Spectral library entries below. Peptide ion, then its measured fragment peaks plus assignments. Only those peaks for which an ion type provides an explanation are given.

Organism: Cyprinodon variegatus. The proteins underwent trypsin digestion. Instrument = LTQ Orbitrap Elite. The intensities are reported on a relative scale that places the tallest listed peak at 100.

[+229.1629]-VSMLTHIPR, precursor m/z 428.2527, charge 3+
104.053 13 imm M
110.072 64 imm H
112.087 3 imm R-NH3
158.092 4 y1-NH3
175.119 39 y1
211.120 3 int TH-CO
221.104 3 int TH-H2O
223.156 19 int HI-CO
230.170 26 intact tag
239.114 22 int TH
251.150 12 int HI
254.162 4 y2-H2O
255.145 30 y2-NH3
272.172 65 y2
301.244 20 a1
329.239 45 b1
334.187 3 int LTH-H2O
352.198 11 int LTH
368.231 5 y3-NH3
385.256 42 y3
388.276 14 a2
398.261 5 b2-H2O
416.271 100 b2
519.317 31 a3
522.315 54 y4
529.300 8 b3-H2O
547.311 74 b3
605.354 4 y5-H2O
623.363 32 y5
632.402 10 a4
660.395 30 b4
733.449 4 a5
736.443 5 y6
743.436 9 b5-H2O
761.442 15 b5
Posterior probability: 90%

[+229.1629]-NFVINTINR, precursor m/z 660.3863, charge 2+
120.081 13 imm F
175.119 28 y1
230.170 100 intact tag
272.136 20 y2-NH3
344.213 25 b1
463.288 13 a2
491.281 42 b2
590.350 50 b3
703.434 26 b4
817.479 12 b5
Posterior probability: 98%

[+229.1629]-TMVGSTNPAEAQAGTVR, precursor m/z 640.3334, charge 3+
175.119 53 y1
230.170 66 intact tag
298.141 32 int PAE
331.219 29 b1
462.259 84 b2
503.295 29 y5
561.327 57 b3
618.349 64 b4
631.353 32 y6
677.386 20 a5
702.389 74 y7
705.382 48 b5
788.418 30 b6-H2O
806.425 45 b6
831.432 71 y8
892.471 21 a7
902.467 64 y9
920.473 100 b7
999.517 66 y10
Posterior probability: 99%

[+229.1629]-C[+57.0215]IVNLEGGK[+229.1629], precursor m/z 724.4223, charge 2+
230.170 100 intact tag
362.206 35 a1
376.276 14 y1
390.201 89 b1
416.272 19 y2-NH3
433.296 8 y2
475.290 22 a2
490.318 14 y3
503.285 39 b2
574.359 6 a3
602.353 27 b3
619.361 32 y4
688.398 10 a4
716.396 42 b4
732.444 16 y5
846.487 23 y6
1447.830 17 parent
Posterior probability: 99%